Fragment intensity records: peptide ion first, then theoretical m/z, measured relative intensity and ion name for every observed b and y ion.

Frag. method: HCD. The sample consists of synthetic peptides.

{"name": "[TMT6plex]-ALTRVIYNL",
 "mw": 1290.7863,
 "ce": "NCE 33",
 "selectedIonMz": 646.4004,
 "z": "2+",
 "mz": [132.102,246.145,301.207,336.224,385.758,389.235,409.208,414.291,442.300,515.339,523.832,580.853,671.440,770.509,777.462,878.509,883.593,991.594,1046.656],
 "ab": [40,220,220,230,100,90,120,110,230,80,260,1000,30,30,30,120,100,180,90],
 "label": ["y1","y2","b1","b4 2+","b5 2+","y6 2+","y3","b2","b6 2+","b3","b7 2+","b8 2+","b4","b5","y6","y7","b6","y8","b7"]}

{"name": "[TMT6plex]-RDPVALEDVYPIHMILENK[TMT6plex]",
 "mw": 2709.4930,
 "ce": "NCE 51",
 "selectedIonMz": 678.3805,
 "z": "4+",
 "mz": [193.639,251.153,349.213,376.276,384.732,386.271,441.274,490.319,501.298,505.795,563.309,612.843,619.361,694.375,697.419,732.445,768.457,845.529,881.541,976.570,1010.583,1125.610,1224.679,1387.742],
 "ab": [30,70,50,90,80,40,60,80,110,110,1000,150,60,50,20,60,40,20,10,10,20,190,30,10],
 "label": ["b1 2+","b2 2+","b4 2+","y1","b5 2+","b1","b6 2+","y2","b2","b7 2+","b8 2+","b9 2+","y3","b10 2+","b4","y4","b5","y5","b6","y6","b7","b8","b9","b10"]}

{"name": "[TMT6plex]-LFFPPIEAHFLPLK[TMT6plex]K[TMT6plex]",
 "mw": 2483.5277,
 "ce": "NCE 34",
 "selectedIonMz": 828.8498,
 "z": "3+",
 "mz": [343.254,367.270,376.276,472.339,490.323,528.881,602.415,637.391,641.363,670.945,706.463,714.898,733.534,734.444,770.984,771.440,819.966,827.526,846.618,876.053,924.579,943.670,998.113,1055.137,1056.755,1071.648,1073.623,1144.660,1203.823,1281.719,1340.882,1411.919,1540.962,1541.872],
 "ab": [410,20,200,480,480,200,200,880,810,240,220,600,100,60,70,350,30,10,50,100,600,1000,100,30,290,70,150,300,130,30,40,20,10,30],
 "label": ["b1","y2 2+","y1","y4 2+","b2","y5 2+","y6 2+","b3","b9 2+","y7 2+","y8 2+","b10 2+","y2","b4","y9 2+","b11 2+","b12 2+","y10 2+","y3","y11 2+","y12 2+","y4","y13 2+","b14 2+","y5","y14 2+","b7","b8","y6","b9","y7","y8","y9","b11"]}

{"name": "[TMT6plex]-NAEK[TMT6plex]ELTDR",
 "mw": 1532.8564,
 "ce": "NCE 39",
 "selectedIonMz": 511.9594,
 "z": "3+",
 "mz": [175.119,290.146,344.213,391.194,415.250,451.279,495.793,504.278,515.800,544.293,560.314,572.342,595.833,622.866,633.320,680.380],
 "ab": [1000,30,80,30,60,140,150,140,540,90,50,240,140,130,40,930],
 "label": ["y1","y2","b1","y3","b2","b4 2+","y6 2+","y4","b5 2+","b3","y7 2+","b6 2+","y8 2+","b7 2+","y5","b8 2+"]}

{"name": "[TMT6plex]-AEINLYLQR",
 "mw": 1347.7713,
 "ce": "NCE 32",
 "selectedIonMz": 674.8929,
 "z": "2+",
 "mz": [175.119,301.207,430.250,543.334,657.377,770.461,806.452,919.536,933.524,1046.608,1048.579,1174.667],
 "ab": [1000,400,600,200,800,1000,200,400,800,400,400,400],
 "label": ["y1","b1","b2","b3","b4","b5","y6","y7","b6","b7","y8","b8"]}

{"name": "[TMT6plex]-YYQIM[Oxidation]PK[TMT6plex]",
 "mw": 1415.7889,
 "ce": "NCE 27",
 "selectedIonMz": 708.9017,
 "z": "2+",
 "mz": [376.276,393.234,473.328,512.789,556.297,620.364,684.355,733.448,797.440,861.507,944.475,1024.570],
 "ab": [100,620,1000,10,240,250,500,150,360,90,210,150],
 "label": ["y1","b1","y2","y6 2+","b2","y3","b3","y4","b4","y5","b5","y6"]}

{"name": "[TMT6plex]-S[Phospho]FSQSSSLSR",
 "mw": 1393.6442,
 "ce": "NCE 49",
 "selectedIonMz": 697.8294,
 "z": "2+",
 "mz": [175.119,262.151,375.235,397.169,462.267,549.299,636.331,764.390,851.422,998.490],
 "ab": [1000,190,70,110,60,100,80,50,70,40],
 "label": ["y1","y2","y3","b1","y4","y5","y6","y7","y8","y9"]}

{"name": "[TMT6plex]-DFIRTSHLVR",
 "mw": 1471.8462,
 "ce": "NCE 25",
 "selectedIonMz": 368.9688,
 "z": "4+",
 "mz": [175.119,194.139,262.669,274.187,306.185,345.197,356.709,362.868,376.893,381.229,387.271,400.563,431.753,434.759,475.269,491.301,492.266,524.330,543.798,564.835,600.340,605.350,611.362,949.530],
 "ab": [280,200,107,840,27,360,40,240,400,80,1000,27,67,53,680,53,200,27,894,53,27,40,13,13],
 "label": ["y1","y3 2+","y4 2+","y2","y5 2+","b1","y6 2+","b7 3+","y9 3+","b4 2+","y3","b8 3+","b5 2+","y7 2+","b6 2+","y8 2+","b2","y4","b7 2+","y9 2+","b8 2+","b3","y5","b6"]}

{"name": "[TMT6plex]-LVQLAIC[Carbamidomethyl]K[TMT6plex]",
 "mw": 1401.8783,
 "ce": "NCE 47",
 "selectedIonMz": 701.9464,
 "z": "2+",
 "mz": [343.254,376.276,442.323,536.306,570.381,649.390,683.465,720.428,754.502,833.512,867.586,961.570,1060.639],
 "ab": [1000,340,510,340,590,130,210,130,180,50,30,20,20],
 "label": ["b1","y1","b2","y2","b3","y3","b4","y4","b5","y5","b6","y6","y7"]}

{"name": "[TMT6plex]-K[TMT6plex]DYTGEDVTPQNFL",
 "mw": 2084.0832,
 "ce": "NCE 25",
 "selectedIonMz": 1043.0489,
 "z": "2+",
 "mz": [279.170,393.213,521.272,587.428,618.325,634.332,683.866,702.455,719.372,734.390,782.917,818.441,846.946,865.518,903.967,966.566,977.502,1023.588,1152.630,1267.657,1366.725,1383.643,1467.773,1692.885],
 "ab": [20,40,20,40,1000,190,100,110,160,380,30,20,270,20,500,30,530,10,40,110,120,10,390,10],
 "label": ["y2","y3","y4","b1","y5","b7 2+","b8 2+","b2","y6","b9 2+","b10 2+","y7","b11 2+","b3","b12 2+","b4","b13 2+","b5","b6","b7","b8","y12","b9","b11"]}

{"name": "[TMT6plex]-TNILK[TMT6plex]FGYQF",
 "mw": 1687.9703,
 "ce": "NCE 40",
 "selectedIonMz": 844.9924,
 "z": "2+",
 "mz": [166.086,294.145,331.218,445.261,514.847,558.345,588.381,616.892,671.429,698.424,762.453,1018.556,1028.687,1131.640,1175.755,1232.777,1244.724,1358.767],
 "ab": [50,40,440,1000,570,870,240,490,680,200,100,210,60,100,20,20,20,40],
 "label": ["y1","y2","b1","b2","b5 2+","b3","b6 2+","b7 2+","b4","b8 2+","b9 2+","y6","b5","y7","b6","b7","y8","y9"]}

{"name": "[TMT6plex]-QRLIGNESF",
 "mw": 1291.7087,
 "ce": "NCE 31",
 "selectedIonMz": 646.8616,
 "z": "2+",
 "mz": [166.086,253.118,358.229,370.753,399.263,456.285,514.330,520.806,564.322,627.414,666.309,740.498,797.519,911.562,935.495,1040.605,1127.637],
 "ab": [330,320,80,200,30,220,70,1000,770,90,40,110,100,120,90,160,70],
 "label": ["y1","y2","b1","b4 2+","b5 2+","b6 2+","b2","b7 2+","b8 2+","b3","y6","b4","b5","b6","y8","b7","b8"]}

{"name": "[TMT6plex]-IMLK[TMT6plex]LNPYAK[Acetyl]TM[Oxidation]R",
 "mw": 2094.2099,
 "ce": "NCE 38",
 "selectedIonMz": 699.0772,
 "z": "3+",
 "mz": [175.119,322.154,343.254,423.202,462.734,472.822,474.295,529.364,586.385,587.379,634.912,664.345,716.444,751.962,754.926,837.015,887.539,924.461,944.637,961.056,1038.504,1057.721,1151.588,1171.764],
 "ab": [330,10,440,20,20,480,220,280,1000,460,90,20,200,180,10,90,30,60,30,20,10,20,10,40],
 "label": ["y1","y2","b1","y3","y7 2+","b4 2+","b2","b5 2+","b6 2+","b3","b7 2+","y5","b8 2+","b9 2+","y10 2+","b10 2+","b11 2+","y7","b4","b12 2+","y8","b5","y9","b6"]}